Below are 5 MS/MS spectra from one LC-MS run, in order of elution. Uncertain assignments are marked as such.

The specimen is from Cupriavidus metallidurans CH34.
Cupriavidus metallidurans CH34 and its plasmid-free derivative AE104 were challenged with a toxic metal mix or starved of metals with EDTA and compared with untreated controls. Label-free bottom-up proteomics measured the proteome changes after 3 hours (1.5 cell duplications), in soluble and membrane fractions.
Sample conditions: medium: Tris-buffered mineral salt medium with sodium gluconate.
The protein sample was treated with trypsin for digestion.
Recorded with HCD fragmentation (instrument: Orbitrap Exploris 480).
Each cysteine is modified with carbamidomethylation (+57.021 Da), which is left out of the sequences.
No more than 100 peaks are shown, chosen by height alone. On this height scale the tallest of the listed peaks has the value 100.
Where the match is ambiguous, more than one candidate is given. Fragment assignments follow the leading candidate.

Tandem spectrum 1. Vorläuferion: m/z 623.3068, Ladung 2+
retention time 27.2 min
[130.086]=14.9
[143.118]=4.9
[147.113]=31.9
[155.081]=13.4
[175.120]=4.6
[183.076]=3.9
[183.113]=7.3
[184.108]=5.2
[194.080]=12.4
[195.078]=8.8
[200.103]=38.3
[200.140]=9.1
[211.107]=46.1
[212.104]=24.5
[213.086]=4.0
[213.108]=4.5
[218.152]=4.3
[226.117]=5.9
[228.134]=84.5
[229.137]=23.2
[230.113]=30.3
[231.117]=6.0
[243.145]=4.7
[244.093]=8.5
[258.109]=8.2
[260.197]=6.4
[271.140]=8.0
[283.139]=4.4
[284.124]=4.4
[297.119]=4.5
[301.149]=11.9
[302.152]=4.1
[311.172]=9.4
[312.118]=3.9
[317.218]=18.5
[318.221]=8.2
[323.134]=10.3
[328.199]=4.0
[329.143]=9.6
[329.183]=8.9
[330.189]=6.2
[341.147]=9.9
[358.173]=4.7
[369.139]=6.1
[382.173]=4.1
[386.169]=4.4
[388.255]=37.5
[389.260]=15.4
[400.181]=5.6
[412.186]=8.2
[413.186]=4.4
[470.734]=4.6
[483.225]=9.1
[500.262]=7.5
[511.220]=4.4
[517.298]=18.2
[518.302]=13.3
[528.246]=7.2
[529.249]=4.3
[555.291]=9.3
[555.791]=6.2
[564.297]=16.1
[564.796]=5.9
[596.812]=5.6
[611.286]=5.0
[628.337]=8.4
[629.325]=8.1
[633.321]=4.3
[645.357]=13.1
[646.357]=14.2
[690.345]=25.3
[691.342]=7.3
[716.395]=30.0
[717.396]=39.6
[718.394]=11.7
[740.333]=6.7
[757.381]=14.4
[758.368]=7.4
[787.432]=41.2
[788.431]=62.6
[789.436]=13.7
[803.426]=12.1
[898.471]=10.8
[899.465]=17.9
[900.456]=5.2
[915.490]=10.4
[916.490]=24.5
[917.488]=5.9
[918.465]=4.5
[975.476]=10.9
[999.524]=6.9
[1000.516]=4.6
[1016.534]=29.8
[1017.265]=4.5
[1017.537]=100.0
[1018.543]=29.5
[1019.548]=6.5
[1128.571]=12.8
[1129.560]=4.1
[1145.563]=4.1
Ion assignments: none
Best candidate: no confident match
Several fragments fit a peptide of similar m/z: VQTQAAQEAGIK (2+), giving y1 147.113, b2 228.134, y2 260.197, y3 317.218, b3 329.183, y4 388.255, y5 517.298, y6 645.357, y7 716.395, y8 787.432, y9 915.490, y10 1016.534

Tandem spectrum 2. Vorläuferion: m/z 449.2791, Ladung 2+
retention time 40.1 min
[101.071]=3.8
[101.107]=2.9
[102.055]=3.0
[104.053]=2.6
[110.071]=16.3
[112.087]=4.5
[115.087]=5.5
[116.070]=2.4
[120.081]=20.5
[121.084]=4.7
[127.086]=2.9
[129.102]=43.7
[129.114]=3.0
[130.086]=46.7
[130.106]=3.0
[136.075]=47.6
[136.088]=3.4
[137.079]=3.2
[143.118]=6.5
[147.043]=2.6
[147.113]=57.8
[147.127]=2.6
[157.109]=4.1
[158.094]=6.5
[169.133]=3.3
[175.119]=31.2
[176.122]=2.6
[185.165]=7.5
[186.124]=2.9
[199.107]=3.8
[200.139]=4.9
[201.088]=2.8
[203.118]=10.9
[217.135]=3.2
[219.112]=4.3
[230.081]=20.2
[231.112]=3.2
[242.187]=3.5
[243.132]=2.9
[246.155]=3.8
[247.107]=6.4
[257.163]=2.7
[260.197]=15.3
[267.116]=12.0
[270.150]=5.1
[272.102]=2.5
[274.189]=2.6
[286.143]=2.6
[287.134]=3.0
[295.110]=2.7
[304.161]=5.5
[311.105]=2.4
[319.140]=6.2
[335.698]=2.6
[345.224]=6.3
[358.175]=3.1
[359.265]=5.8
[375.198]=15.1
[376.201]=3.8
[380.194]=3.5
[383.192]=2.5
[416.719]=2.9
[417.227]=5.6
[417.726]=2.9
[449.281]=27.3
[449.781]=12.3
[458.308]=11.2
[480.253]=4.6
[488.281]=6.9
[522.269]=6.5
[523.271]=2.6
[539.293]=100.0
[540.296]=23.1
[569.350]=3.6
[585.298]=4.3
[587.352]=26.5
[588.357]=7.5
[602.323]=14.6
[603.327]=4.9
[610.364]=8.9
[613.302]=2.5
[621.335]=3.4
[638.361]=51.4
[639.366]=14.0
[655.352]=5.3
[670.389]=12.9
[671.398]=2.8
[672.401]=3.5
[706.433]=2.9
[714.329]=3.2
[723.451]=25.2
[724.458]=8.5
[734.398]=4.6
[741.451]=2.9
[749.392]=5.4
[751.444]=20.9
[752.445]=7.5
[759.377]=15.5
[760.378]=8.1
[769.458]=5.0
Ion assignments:
147.113 → y1
260.197 → y2
359.265 → y3
741.451 → y7
539.293 → b5
270.150 → b5^2
638.361 → b6
751.444 → b7
129.102 → y1-H2O
130.086 → y1-NH3
242.187 → y2-H2O
522.269 → b5-NH3
621.335 → b6-NH3
129.114 → a1
610.364 → a6
723.451 → a7
449.281 → prec^2
383.192 → int PGLD
101.107 → imm(K)
112.087 → imm(R-NH3)
130.106 → y1-H2O 13C
449.781 → prec^2 13C
523.271 → b5-NH3 13C
540.296 → b5 13C
639.366 → b6 13C
724.458 → a7 13C
752.445 → b7 13C
Best candidate: RPGLDVLK
How sure: more likely than not
Alternative assignments: nothing close

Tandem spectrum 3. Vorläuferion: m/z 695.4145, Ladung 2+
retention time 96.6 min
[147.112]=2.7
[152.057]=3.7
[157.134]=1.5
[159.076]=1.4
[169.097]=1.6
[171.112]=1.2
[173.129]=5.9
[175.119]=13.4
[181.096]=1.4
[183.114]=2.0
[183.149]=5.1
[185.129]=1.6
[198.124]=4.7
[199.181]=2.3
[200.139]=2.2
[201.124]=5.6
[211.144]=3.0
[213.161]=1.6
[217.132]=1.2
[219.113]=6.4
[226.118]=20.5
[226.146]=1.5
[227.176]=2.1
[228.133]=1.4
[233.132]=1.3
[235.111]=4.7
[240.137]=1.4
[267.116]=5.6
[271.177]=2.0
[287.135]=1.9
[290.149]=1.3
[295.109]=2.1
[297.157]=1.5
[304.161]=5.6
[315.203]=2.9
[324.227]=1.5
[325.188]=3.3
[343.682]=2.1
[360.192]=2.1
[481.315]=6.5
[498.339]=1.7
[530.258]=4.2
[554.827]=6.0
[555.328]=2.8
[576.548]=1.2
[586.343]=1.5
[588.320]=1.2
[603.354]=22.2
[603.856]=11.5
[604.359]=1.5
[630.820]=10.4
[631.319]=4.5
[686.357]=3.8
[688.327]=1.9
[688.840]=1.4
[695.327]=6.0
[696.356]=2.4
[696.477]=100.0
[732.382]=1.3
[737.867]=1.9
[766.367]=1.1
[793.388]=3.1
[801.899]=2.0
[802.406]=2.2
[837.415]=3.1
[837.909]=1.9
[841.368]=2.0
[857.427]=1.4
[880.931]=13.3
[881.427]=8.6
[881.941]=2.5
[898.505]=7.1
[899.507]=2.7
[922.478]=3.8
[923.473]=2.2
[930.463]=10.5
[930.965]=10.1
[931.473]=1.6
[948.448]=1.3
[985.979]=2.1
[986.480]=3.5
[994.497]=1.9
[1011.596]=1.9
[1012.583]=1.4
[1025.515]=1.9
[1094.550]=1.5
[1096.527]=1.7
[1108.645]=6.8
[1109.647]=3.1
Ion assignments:
175.119 → y1
898.505 → y9
1011.596 → y10
1108.645 → y11
554.827 → y11^2
603.354 → y12^2
185.129 → b2
271.177 → y2-NH3
157.134 → a2
228.133 → int LGG
287.135 → int NAT
325.188 → int PLGG
555.328 → y11^2 13C
603.856 → y12^2 13C
604.359 → y12^2 13C2
899.507 → y9 13C
1109.647 → y11 13C
Best candidate: IAPPLGGLNATPLR
How sure: more likely than not
Alternative assignments: nothing close

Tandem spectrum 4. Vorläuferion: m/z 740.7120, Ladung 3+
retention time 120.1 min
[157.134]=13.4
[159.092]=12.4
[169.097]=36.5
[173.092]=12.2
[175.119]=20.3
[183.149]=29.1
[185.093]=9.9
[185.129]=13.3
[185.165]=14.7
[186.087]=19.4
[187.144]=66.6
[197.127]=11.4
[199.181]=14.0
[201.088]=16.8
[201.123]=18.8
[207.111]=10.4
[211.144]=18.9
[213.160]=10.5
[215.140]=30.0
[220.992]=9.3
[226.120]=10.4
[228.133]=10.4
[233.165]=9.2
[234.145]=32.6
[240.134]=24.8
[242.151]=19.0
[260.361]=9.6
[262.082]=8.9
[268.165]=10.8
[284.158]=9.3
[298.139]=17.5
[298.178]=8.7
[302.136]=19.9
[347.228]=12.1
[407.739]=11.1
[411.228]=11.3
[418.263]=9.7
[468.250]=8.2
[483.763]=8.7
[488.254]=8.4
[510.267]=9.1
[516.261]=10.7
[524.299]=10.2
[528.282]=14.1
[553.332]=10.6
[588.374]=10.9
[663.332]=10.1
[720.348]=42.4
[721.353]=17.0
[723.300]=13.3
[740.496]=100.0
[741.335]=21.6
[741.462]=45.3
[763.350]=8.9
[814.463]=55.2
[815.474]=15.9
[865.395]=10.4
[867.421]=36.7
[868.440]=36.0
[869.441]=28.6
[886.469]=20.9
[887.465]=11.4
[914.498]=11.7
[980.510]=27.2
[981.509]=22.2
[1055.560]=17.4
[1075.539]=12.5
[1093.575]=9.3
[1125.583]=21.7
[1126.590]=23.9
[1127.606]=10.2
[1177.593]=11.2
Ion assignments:
234.145 → y2
347.228 → y3
418.263 → y4
588.374 → y6
814.463 → y8
407.739 → y8^2
1075.539 → y10
215.140 → b2
516.261 → b5
201.123 → y4-NH3^2
197.127 → b2-H2O
298.178 → b3-H2O
187.144 → a2
242.151 → int AVA
298.139 → int PEA
302.136 → int TAE
Best candidate: TLTAEVLQGMTTCPEAVALSK
How sure: highly likely
Alternative assignments: nothing close
Protein's organism: Cupriavidus metallidurans

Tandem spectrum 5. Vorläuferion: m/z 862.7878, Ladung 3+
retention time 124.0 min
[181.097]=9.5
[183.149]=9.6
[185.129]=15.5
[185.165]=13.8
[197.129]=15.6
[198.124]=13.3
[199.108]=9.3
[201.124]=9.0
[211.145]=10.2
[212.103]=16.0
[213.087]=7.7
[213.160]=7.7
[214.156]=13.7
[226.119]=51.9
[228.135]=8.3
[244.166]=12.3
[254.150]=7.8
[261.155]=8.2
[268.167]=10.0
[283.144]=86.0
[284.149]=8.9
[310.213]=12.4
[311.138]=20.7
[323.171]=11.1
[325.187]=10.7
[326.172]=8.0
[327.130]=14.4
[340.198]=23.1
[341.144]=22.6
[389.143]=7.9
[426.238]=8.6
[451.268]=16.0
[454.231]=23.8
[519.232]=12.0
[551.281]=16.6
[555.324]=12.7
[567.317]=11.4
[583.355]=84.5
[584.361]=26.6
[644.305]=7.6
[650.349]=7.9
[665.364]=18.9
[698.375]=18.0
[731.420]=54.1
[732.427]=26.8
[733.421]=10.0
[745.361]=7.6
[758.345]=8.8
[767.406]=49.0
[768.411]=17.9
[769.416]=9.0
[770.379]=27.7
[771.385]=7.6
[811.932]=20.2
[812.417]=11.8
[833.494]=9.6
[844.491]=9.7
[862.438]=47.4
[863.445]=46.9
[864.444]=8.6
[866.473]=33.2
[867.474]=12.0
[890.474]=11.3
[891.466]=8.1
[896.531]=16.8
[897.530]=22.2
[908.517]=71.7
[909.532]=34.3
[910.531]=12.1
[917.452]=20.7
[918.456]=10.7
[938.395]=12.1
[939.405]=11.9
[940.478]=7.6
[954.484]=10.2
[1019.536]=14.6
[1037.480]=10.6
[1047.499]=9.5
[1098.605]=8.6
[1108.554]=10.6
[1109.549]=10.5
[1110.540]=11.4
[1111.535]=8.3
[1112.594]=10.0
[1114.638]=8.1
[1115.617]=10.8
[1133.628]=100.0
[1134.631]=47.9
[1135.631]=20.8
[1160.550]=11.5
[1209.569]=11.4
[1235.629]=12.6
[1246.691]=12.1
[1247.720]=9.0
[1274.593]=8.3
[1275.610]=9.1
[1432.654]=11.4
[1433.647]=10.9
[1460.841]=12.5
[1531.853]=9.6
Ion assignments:
244.166 → y2
583.355 → y5
698.375 → y6
908.517 → y8
1133.628 → y10
567.317 → y10^2
1460.841 → y13
311.138 → b2
1115.617 → y10-H2O
938.395 → b8-H2O
283.144 → a2
323.171 → int PQP
326.172 → int PID
327.130 → int DPN
340.198 → int PNK
454.231 → int QPID
551.281 → int PQPID
665.364 → int PIDPNK
284.149 → a2 13C
584.361 → y5 13C
939.405 → b8-H2O 13C
1134.631 → y10 13C
1135.631 → y10 13C2
Best candidate: YFSDDNLTVATLLPQPIDPNKPK
How sure: highly likely
Alternative assignments: nothing close
Protein's organism: Cupriavidus metallidurans